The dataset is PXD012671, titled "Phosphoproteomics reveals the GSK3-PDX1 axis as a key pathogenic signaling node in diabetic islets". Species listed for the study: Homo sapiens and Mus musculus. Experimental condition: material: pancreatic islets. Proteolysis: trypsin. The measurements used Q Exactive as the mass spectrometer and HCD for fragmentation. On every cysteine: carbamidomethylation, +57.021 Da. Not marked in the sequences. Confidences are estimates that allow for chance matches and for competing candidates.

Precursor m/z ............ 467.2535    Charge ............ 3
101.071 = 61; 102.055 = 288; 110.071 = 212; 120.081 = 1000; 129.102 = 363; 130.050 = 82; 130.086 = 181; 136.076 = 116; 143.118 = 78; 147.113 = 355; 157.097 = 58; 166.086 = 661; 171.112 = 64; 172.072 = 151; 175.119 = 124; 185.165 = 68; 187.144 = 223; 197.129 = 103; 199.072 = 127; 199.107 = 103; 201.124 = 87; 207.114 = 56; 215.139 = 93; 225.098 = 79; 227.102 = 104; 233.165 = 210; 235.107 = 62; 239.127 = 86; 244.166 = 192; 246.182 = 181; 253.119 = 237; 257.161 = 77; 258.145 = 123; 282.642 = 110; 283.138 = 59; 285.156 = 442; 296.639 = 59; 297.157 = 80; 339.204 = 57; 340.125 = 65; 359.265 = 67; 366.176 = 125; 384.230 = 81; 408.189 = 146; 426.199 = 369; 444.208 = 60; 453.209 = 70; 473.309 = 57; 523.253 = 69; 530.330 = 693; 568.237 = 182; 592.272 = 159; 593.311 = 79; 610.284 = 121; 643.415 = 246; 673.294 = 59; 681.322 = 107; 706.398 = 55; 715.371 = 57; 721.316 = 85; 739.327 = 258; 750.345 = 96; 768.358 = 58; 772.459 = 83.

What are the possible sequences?
EGKEPSEIGNLVK (prob. 0.99)

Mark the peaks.
147.113 = y1 | 246.182 = y2 | 359.265 = y3 | 473.309 = y4 | 530.330 = y5 | 643.415 = y6 | 772.459 = y7 | 444.208 = b4 | 129.102 = y1-H2O | 130.086 = y1-NH3 | 297.157 = b3-H2O | 426.199 = b4-H2O | 523.253 = b5-H2O | 610.284 = b6-H2O | 739.327 = b7-H2O | 102.055 = a1 | 285.156 = IGN internal

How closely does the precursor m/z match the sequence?
The m/z calculates to 467.2524, so the error is +2.3 ppm.

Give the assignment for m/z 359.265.
The ion y3 gives the peak at m/z 359.265; it corresponds to the last 3 residues (LVK), charge 1+.